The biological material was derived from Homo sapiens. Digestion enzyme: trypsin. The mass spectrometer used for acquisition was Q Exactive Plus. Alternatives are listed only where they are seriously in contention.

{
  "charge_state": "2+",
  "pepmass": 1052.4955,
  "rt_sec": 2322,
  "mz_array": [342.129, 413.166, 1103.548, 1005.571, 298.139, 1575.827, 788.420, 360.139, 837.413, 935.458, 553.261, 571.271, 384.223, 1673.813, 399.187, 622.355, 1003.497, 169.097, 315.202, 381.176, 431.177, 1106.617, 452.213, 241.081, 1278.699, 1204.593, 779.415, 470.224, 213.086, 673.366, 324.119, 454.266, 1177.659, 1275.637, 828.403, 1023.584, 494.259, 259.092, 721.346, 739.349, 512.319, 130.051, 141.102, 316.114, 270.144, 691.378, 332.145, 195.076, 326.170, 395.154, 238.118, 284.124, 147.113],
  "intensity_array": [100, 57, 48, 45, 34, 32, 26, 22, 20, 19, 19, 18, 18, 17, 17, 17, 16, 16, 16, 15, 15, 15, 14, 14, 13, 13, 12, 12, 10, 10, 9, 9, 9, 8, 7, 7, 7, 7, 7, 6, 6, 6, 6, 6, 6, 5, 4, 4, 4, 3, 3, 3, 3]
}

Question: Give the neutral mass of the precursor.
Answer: The value is 2102.976 Da, the product of (m/z − 1.00728) and 2.

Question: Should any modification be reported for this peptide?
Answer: Yes. Reportable: acetylation on the N-terminus and phosphorylation on S17.

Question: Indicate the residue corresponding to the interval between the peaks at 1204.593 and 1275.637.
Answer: The match is alanine (A): gap 71.044, residue mass 71.037.

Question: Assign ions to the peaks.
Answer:
- y1 +K, 147.11
- y3 +PA, 315.20
- y8, 935.46
- y10 +PA, 1103.55
- y11 +T, 1204.59
- y12 +A, 1275.64
- y16, 1673.81
- y16^2, 837.41
- b1 +[Acetyl]-S, 130.05
- b2 +E, 259.09
- b3 +T, 360.14
- b4 +A, 431.18
- y4-98, 384.22
- y5-98, 512.32
- y10-98, 1005.57
- y11-98, 1106.62
- y12-98, 1177.66
- y13-98, 1278.70
- y16-98, 1575.83
- y16-98^2, 788.42
- y16-18^2, 828.40
- b2-18, 241.08
- b3-18, 342.13
- b4-18, 413.17
- a3, 332.15
- p-98^2, 1003.50
- internal AP-28, 141.10
- internal AP, 169.10
- internal TAP, 270.14
- internal PAE, 298.14
- internal PVE, 326.17
- internal ETAP, 399.19
- internal PVEK, 454.27
- internal PAETA, 470.22
- internal PAPVE, 494.26
- internal PAETAT, 571.27
- internal PAPVEK, 622.36

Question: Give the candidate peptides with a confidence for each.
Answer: [Acetyl]-SETAPAETATPAPVEKS[Phospho]PAK (0.99)

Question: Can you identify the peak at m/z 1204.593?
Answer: m/z 1204.593: y11, the last 11 residues (TPAPVEKSPAK), charge 1+.

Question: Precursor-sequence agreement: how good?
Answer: The calculated m/z is 1052.4959, so the error is -0.4 ppm.

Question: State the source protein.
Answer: Histone H1.5 (H1-5, P16401), residues 2 to 21.

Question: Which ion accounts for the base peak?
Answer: The peak at m/z 342.129 belongs to b3-18, i.e. the first 3 residues (SET), charge 1+ after loss of water.